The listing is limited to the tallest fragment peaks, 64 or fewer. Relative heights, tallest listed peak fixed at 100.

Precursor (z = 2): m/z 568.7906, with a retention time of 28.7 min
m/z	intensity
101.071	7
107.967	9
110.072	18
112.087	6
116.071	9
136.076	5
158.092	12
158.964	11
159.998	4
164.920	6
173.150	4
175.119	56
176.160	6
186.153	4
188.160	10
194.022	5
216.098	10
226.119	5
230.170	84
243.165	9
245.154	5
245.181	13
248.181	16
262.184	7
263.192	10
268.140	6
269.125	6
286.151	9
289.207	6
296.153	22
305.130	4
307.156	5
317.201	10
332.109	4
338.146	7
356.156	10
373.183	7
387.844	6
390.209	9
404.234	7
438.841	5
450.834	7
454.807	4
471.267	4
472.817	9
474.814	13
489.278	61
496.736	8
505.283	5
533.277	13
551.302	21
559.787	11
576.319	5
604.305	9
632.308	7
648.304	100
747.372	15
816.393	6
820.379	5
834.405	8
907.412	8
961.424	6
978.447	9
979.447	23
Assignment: [TMT6plex]-SSEDVSQR - 99%
PTMs: a TMT 6/10/11-plex tag on the N-terminus | Precursor mass error: -0.5 ppm | Intensity explained: 57% | Bonds covered: 7 of 7 | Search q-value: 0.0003 | Taxon: Mus musculus
Fragment matches:
101.071	7	immonium Q
107.967	9	unassigned
110.072	18	unassigned
112.087	6	immonium R-NH3
116.071	9	unassigned
136.076	5	unassigned
158.092	12	y1-NH3
158.964	11	unassigned
159.998	4	unassigned
164.920	6	unassigned
173.150	4	unassigned
175.119	56	y1
176.160	6	unassigned
186.153	4	unassigned
188.160	10	unassigned
194.022	5	unassigned
216.098	10	int(SQ)
226.119	5	unassigned
230.170	84	whole tag
243.165	9	unassigned
245.154	5	unassigned
245.181	13	unassigned
248.181	16	unassigned
262.184	7	unassigned
263.192	10	unassigned
268.140	6	unassigned
269.125	6	unassigned
286.151	9	y2-NH3
289.207	6	a1
296.153	22	unassigned
305.130	4	unassigned
307.156	5	unassigned
317.201	10	b1
332.109	4	int(SED)
338.146	7	unassigned
356.156	10	unassigned
373.183	7	y3-NH3
387.844	6	unassigned
390.209	9	y3
404.234	7	b2
438.841	5	unassigned
450.834	7	unassigned
454.807	4	unassigned
471.267	4	y4-H2O
472.817	9	unassigned
474.814	13	unassigned
489.278	61	y4
496.736	8	unassigned
505.283	5	a3
533.277	13	b3
551.302	21	unassigned
559.787	11	parent-H2O^2+
576.319	5	unassigned
604.305	9	y5
632.308	7	unassigned
648.304	100	b4
747.372	15	b5
816.393	6	b6-H2O
820.379	5	y7
834.405	8	b6
907.412	8	unassigned
961.424	6	unassigned
978.447	9	unassigned
979.447	23	unassigned

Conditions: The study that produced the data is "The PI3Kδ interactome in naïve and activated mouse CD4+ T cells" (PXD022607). Sample source (organism): Mus musculus. Experimental condition: material: CD4+ T cell blasts; extract: streptavidin affinity purification; mixed: p110δ-AviTag vs control pull-down, unstimulated vs TCR-stimulated. The proteins had been digested by trypsin. Spectra were acquired by HCD fragmentation; the instrument was Q Exactive Plus.